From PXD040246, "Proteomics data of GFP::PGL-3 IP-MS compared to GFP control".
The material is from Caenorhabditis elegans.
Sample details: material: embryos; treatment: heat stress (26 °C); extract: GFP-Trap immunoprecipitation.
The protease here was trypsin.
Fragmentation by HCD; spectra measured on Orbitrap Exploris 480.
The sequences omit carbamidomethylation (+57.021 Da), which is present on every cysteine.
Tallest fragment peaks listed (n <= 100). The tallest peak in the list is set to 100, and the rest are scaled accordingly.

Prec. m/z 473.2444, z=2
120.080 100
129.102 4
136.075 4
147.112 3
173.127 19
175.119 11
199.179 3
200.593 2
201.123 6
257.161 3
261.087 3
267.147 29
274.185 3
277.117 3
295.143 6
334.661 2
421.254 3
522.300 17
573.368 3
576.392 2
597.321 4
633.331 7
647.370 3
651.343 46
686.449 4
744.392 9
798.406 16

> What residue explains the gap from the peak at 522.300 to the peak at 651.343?
That is a gap of 129.043, so it matches glutamate (E) (residue mass 129.043).

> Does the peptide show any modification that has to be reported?
No reportable modification.

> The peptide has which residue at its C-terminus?
Arginine (R).

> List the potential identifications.
FFETFVR (0.99)

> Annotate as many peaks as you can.
m/z 120.080: imm F
m/z 175.119: y1+
m/z 257.161: y2-NH3+
m/z 267.147: a2+
m/z 274.185: y2+
m/z 277.117: internal FE
m/z 295.143: b2+
m/z 421.254: y3+
m/z 522.300: y4+
m/z 633.331: y5-H2O+
m/z 651.343: y5+
m/z 798.406: y6+

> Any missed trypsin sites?
There are none.

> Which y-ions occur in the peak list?
y1, y2, y3, y4, y5 and y6.